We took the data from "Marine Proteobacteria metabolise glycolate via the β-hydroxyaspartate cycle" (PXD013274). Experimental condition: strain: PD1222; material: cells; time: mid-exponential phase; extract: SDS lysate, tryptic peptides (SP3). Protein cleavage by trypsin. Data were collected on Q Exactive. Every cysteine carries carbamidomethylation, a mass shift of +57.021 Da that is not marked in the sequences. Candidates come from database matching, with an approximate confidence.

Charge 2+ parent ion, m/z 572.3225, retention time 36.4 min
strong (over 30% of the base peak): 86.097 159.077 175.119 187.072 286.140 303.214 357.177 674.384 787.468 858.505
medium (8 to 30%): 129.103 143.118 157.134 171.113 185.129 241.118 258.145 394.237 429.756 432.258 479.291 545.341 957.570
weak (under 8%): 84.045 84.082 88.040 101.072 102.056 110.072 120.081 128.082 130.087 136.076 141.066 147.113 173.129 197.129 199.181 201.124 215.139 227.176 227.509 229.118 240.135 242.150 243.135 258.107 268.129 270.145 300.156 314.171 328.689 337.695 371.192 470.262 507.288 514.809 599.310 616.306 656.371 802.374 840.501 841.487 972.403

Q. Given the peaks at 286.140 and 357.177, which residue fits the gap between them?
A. gap=71.037; residue=alanine (A); residue mass=71.037

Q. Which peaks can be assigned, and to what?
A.
  84.045 E-H2O immonium
  84.082 K-NH3 immonium
  86.097 L/I immonium
  88.040 a1
  102.056 E immonium
  143.118 internal AV-CO
  157.134 internal AL-CO
  159.077 a2
  171.113 internal AV
  175.119 y1
  185.129 internal AL
  187.072 b2
  215.139 internal LE-CO
  242.150 internal AVA
  243.135 internal LE
  258.145 a3
  268.129 b3-H2O
  286.140 b3
  303.214 y2
  314.171 internal ALE
  328.689 y5-H2O++
  337.695 y5++
  357.177 b4
  394.237 y6++
  429.756 y7++
  432.258 y3
  470.262 b5
  479.291 y8++
  514.809 y9++
  545.341 y4
  599.310 b6
  656.371 y5-H2O
  674.384 y5
  787.468 y6
  840.501 y7-H2O
  858.505 y7
  957.570 y8

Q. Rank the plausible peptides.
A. DAVALEIEKR
Estimated probability: 99%
Other possibilities: none

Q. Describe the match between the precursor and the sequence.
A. The calculated m/z equals 572.3220; accordingly, the error equals +0.8 ppm.

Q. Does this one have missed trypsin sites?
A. missed=1; after K9.